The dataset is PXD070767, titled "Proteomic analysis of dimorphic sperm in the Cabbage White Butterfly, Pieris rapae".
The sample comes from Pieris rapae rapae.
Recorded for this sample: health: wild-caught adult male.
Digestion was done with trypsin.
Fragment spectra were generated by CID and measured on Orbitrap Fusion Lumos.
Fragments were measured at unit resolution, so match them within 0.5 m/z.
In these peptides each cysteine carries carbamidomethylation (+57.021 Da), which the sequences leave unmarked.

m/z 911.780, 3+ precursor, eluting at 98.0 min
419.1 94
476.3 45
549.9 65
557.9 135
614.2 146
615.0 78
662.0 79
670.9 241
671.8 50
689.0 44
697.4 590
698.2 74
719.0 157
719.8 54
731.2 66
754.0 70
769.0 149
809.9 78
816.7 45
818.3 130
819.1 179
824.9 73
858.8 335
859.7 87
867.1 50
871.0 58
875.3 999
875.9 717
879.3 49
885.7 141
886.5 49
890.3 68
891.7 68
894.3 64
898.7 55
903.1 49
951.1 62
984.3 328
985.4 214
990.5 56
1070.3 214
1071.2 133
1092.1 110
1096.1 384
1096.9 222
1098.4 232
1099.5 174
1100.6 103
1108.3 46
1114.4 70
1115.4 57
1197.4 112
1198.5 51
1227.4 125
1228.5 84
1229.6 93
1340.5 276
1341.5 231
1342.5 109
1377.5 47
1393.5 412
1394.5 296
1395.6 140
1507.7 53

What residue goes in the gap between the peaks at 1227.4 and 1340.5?
Between the peaks lies a gap of 113.1, matching leucine or isoleucine (L/I), for which the residue mass is 113.1.

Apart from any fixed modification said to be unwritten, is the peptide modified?
The answer is no.

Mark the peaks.
y8 = 984.3 | y9 +N = 1098.4 | y9++ = 549.9 | y10 +V = 1197.4 | y12 +PV = 1393.5 | y12++ = 697.4 | y13++ +L = 754.0 | y18++ = 1092.1 | b9 = 1114.4 | b9++ = 557.9 | b10 +I = 1227.4 | b10++ = 614.2 | b11 +L = 1340.5 | b11++ = 670.9 | b12++ +P = 719.0 | b13++ +V = 769.0 | b14++ +V = 818.3 | b15++ +N = 875.3 | b21++ = 1229.6 | y8 isotope = 985.4 | y9 isotope = 1099.5 | b9 isotope = 1115.4 | y10 isotope = 1198.5 | b10 isotope = 1228.5 | b11 isotope = 1341.5 | y12 isotope = 1394.5

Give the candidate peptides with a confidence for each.
HELNGVDWYILPVVNPDGYEFTR (very high)